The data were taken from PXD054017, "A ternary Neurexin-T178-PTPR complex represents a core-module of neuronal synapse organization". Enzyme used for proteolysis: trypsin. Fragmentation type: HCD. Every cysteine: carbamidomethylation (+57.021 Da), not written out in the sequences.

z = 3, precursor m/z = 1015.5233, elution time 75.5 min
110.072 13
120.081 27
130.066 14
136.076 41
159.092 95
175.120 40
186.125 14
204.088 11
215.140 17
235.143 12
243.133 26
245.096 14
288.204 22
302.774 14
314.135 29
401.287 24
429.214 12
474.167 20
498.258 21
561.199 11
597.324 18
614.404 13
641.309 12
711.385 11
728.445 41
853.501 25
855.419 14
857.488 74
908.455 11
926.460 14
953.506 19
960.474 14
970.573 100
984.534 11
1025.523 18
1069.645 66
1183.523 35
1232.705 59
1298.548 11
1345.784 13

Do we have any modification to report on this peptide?
Yes, this peptide carries oxidation on M12.

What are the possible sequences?
LEWPTDLAVNPM(ox)DNSLYVLENNVILR
Probability: 99%
Lower-ranked matches: -

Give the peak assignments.
  175.120 y(1)
  288.204 y(2)
  401.287 y(3)
  614.404 y(5)
  728.445 y(6)
  857.488 y(7)
  970.573 y(8)
  1069.645 y(9)
  1232.705 y(10)
  1345.784 y(11)
  953.506 y(16)(2+)
  243.133 b(2)
  429.214 b(3)
  855.419 b(7)
  926.460 b(8)
  1025.523 b(9)
  908.455 b(8)-H2O
  215.140 a(2)
  245.096 int. PM(ox)
  314.135 int. PTD
  474.167 int. NPM(ox)D
  498.258 int. PTDLA
  561.199 int. PM(ox)DNS
  597.324 int. PTDLAV
  136.076 immonium Y
  159.092 immonium W

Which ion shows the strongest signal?
The identity of the m/z 970.573 peak is y(8): the last 8 residues (LENNVILR), charge 1+.

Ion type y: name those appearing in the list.
y1, y2, y3, y5, y6, y7, y8, y9, y10, y11 and y16.

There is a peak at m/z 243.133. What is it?
m/z: 243.133 | Ion: b(2) | Description: the first 2 residues (LE), charge 1+